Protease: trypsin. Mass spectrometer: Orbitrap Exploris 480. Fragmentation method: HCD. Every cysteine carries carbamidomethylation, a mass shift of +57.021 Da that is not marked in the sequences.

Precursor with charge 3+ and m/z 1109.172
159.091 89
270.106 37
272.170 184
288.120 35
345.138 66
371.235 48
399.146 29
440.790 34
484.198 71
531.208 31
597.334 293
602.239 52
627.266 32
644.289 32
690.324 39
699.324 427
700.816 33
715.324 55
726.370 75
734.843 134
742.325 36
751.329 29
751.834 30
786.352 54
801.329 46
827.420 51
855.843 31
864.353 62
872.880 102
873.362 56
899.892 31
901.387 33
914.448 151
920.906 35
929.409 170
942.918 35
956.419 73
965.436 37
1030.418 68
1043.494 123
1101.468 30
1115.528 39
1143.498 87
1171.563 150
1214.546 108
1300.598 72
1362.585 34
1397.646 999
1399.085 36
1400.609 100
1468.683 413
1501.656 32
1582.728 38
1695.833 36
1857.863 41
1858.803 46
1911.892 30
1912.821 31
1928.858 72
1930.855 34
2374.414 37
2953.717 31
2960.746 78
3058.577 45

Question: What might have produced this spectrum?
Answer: GNWGDQKDELAGETENIAPEGAESTEPEVPR 99%

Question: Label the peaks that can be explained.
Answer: imm. W (159.091), internal-GET-H2O (270.106), y2 (272.170), internal-GET (288.120), internal-TEN (345.138), y3 (371.235), y5 (597.334), y13-H2O++ (690.324), y13++ (699.324), b13++ (700.816), y6 (726.370), y14++ (734.843), b14-H2O++ (742.325), b14++ (751.329), b14++ isotope (751.834), b7 (786.352), y7 (827.420), b16-NH3++ (864.353), b16++ (872.880), b8 (901.387), y8 (914.448), b17-NH3++ (920.906), b17++ (929.409), b18-NH3++ (956.419), b9 (1030.418), y9 (1043.494), b10 (1143.498), y11 (1171.563), b11 (1214.546), y12 (1300.598), y13 (1397.646), b13 (1400.609), y14 (1468.683), b14 (1501.656), y16 (1695.833), b18 (1928.858)

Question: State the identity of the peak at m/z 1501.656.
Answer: The peak at m/z 1501.656 is b14: the first 14 residues (GNWGDQKDELAGET), charge 1+.

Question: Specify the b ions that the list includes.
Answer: b7, b8, b9, b10, b11, b13, b14, b16, b17 and b18.

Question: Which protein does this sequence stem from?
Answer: Hyaluronan/mRNA-binding protein domain-containing protein (vig-1, H2KYR1), residues 203 to 233.

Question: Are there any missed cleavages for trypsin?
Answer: After K7; 1 in total.